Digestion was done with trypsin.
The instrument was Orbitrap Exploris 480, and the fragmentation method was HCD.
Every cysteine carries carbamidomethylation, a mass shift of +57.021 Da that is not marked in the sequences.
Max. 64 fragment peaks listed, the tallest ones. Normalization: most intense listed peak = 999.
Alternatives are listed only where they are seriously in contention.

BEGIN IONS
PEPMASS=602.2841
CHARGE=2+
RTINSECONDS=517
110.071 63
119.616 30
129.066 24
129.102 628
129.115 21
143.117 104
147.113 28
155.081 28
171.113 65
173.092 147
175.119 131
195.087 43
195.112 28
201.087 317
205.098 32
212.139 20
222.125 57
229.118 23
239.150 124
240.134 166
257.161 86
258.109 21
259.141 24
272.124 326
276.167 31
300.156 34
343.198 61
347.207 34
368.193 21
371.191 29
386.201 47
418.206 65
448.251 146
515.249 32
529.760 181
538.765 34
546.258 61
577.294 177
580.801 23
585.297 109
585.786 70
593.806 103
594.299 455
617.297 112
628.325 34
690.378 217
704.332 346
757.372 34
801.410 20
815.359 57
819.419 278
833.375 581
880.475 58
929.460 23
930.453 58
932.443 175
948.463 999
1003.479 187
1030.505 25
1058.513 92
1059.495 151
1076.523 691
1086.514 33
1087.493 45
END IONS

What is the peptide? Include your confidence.
* AEAVESAQAGDR	very high, 99%

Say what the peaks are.
immonium R	129.115
a2+	173.092
y1+	175.119
b2+	201.087
b3+	272.124
int EAV	300.156
a4+	343.198
b4+	371.191
y4+	418.206
y5+	546.258
y6+	617.297
y7+	704.332
y8-H2O+	815.359
y8+	833.375
y9+	932.443
y10+	1003.479
Apparently also in the isolation window: KQEELETATR/2 at m/z 602.81, with b2+ 257.161, y2+ 276.167, y3+ 347.207, b3+ 386.201, y4+ 448.251, b4+ 515.249, y5+ 577.294, y6+ 690.378, b6+ 757.372, y7+ 819.419, b8+ 929.460, y8+ 948.463, b9+ 1030.505, y9+ 1076.523